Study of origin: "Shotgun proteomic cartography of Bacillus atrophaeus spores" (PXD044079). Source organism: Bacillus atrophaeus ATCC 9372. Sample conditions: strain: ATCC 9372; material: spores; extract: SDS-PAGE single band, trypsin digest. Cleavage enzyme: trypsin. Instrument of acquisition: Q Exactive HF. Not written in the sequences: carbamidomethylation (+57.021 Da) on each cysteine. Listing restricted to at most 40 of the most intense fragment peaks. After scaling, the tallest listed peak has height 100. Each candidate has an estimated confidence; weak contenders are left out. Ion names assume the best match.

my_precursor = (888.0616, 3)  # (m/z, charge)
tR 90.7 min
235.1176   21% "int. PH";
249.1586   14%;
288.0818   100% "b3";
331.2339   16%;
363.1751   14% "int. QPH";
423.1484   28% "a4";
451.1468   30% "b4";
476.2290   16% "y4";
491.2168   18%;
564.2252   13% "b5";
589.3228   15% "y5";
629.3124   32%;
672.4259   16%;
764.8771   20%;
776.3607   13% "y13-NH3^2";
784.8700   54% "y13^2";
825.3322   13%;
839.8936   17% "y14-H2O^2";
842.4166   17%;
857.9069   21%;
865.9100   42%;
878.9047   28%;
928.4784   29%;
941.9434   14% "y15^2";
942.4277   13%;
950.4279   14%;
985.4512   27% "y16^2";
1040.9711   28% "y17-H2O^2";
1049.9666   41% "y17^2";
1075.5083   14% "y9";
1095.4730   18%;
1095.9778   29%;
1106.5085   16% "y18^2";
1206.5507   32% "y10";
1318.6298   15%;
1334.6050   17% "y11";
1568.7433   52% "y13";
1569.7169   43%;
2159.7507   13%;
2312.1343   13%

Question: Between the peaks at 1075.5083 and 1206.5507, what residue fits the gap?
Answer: Delta = 131.0424; match: methionine (M) (residue mass 131.0405).

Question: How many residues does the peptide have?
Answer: The peptide has 22 residues.

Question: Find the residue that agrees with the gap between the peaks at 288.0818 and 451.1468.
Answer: They sit 163.0650 apart, and that matches tyrosine (Y) (residue mass 163.0633).

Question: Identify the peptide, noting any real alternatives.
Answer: DGDYIESWQPHQMTEQQIEEAK (0.99)